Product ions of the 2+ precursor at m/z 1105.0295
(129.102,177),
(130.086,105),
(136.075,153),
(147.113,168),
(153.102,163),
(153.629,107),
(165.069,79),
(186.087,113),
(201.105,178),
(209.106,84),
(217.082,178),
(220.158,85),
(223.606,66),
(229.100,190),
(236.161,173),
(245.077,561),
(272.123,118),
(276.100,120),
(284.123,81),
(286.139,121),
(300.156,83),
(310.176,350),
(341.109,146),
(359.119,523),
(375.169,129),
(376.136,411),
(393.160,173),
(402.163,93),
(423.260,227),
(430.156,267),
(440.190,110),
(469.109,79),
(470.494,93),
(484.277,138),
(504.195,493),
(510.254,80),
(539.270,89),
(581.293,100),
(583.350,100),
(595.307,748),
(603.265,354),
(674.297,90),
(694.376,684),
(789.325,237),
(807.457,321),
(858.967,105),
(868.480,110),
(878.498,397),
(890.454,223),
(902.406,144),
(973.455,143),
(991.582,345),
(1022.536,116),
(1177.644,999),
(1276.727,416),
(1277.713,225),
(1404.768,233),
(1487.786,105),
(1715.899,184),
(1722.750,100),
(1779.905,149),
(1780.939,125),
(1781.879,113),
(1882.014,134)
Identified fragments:
y_1-H2O+	129.102
y_1-NH3+	130.086
imm(Y)	136.075
y_1+	147.113
internal NA	186.087
internal PM-CO	201.105
a_2+	217.082
internal PM	229.100
b_2+	245.077
internal VGD	272.123
internal M[Oxidation]Q	276.100
internal VAD	286.139
internal ADL	300.156
y_2+	310.176
b_3-H2O+	341.109
b_3+	359.119
internal M[Oxidation]QV	375.169
internal PMM[Oxidation]	376.136
a_4+	402.163
y_3+	423.260
b_4+	430.156
internal PMM[Oxidation]Q	504.195
y_5+	595.307
internal PMM[Oxidation]QV	603.265
internal PMM[Oxidation]QVA	674.297
y_6+	694.376
y_7+	807.457
y_8+	878.498
y_16++	890.454
y_9+	991.582
y_11+	1177.644
y_12+	1276.727
y_13+	1404.768
y_16-CH4SO+	1715.899
y_16+	1779.905
ID: DENAPMM[Oxidation]QVADLAIVGDLYK
Reliability: low
Competing matches: DENAPM[Oxidation]MQVADLAIVGDLYK (very low)
Positional isomers that this scan does not fully resolve.
Neutral mass: 2208.044 Da

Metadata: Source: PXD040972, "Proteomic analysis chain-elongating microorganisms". Cell pellets lysed by bead beating in TEAB/NaDOC/B-PER, TCA precipitation, reduction, alkylation, trypsin digestion, HLB SPE; nanoLC C18 (EASY-nLC 1200) with Q Exactive Plus Orbitrap, DDA top 10, label-free quantification. Experimental condition: organism: Clostridium kluyveri-dominated enrichment culture; material: cell pellet; medium: mineral medium. Digestion of the proteins employed trypsin. Dissociation method: HCD.